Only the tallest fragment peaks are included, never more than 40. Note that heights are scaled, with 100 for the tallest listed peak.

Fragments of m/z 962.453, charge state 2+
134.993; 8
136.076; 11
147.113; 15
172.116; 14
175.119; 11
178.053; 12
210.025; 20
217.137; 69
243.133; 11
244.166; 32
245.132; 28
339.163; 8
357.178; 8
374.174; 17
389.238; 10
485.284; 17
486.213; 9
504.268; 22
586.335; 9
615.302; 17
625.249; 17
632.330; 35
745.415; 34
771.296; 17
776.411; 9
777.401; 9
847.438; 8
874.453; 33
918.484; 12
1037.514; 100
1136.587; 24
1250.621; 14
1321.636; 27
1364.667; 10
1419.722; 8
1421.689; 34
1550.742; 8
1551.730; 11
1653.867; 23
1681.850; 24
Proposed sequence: MLEEGNNVYEIQDLEK [firm, 99%]
Modified residues: none
Theoretical neutral mass: 1922.8932 Da
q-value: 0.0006
From protein: Purine-cytosine permease FCY2 (FCY2, P17064)
Residues: 1-16
Neutral mass: 1922.891 Da
Order not shown by the fragments: M1-L2, L14-E15
Matched peaks:
136.076 → imm(Y)
147.113 → y1
217.137 → a2
243.133 → internal LE
245.132 → b2
357.178 → internal IQD
374.174 → b3
389.238 → y3
504.268 → y4
615.302 → y5-NH3
632.330 → y5
745.415 → y6
771.296 → b7-NH3
874.453 → y7
1037.514 → y8
1136.587 → y9
1250.621 → y10
1364.667 → y11
1421.689 → y12
1550.742 → y13

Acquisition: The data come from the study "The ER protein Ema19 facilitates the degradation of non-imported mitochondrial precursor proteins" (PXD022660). The study's record names Chlamydomonas reinhardtii and Saccharomyces cerevisiae. Sample details: material: cell lysate; medium: full medium with 2% glucose; extract: GFP-Trap co-immunoprecipitation, on-bead tryptic digest. Proteolytic enzyme: trypsin. Spectrometer: Q Exactive HF. Note that fragments of known charge are reported as if singly charged.